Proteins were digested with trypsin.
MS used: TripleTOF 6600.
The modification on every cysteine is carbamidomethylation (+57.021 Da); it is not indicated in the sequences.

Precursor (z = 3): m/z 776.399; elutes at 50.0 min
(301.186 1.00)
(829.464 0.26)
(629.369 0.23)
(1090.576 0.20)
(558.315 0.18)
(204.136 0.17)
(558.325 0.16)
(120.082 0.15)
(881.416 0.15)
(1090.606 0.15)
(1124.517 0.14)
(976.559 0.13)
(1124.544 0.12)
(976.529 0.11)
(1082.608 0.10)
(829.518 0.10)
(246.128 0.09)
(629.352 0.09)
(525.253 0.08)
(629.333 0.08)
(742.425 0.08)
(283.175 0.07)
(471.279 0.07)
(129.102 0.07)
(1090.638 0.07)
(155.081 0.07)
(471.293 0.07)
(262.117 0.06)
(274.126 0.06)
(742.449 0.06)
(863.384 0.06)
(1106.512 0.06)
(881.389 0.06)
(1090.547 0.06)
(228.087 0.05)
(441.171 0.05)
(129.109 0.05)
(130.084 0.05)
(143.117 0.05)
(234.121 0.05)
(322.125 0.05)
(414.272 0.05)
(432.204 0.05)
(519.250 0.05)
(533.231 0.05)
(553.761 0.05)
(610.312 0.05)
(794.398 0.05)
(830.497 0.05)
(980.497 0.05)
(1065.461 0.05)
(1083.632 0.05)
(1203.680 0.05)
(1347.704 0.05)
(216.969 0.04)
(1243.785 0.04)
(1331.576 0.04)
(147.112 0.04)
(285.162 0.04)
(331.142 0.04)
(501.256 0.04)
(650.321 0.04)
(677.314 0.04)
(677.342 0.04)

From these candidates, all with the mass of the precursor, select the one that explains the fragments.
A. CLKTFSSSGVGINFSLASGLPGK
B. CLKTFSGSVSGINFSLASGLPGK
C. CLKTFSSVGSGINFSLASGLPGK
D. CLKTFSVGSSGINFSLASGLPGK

Which one? B, CLKTFSGSVSGINFSLASGLPGK.

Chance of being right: 90%
Annotation:
m/z 147.11: y1
m/z 204.14: y2
m/z 301.19: y3
m/z 414.27: y4
m/z 471.29: y5
m/z 558.33: y6
m/z 629.37: y7
m/z 742.45: y8
m/z 829.46: y9
m/z 976.56: y10
m/z 1090.58: y11
m/z 1203.68: y12
m/z 1347.70: y14
m/z 274.13: b2
m/z 650.32: b5
m/z 794.40: b7
m/z 881.42: b8
m/z 980.50: b9
m/z 1124.54: b11
m/z 129.10: y1-H2O
m/z 130.08: y1-NH3
m/z 283.18: y3-H2O
m/z 863.38: b8-H2O
m/z 432.20: b8-H2O++
m/z 525.25: b10-H2O++
m/z 1106.51: b11-H2O
m/z 553.76: b11-H2O++
m/z 610.31: b12-H2O++
m/z 246.13: a2
m/z 155.08: int PG
m/z 234.12: int NF-CO
m/z 262.12: int NF
m/z 120.08: imm F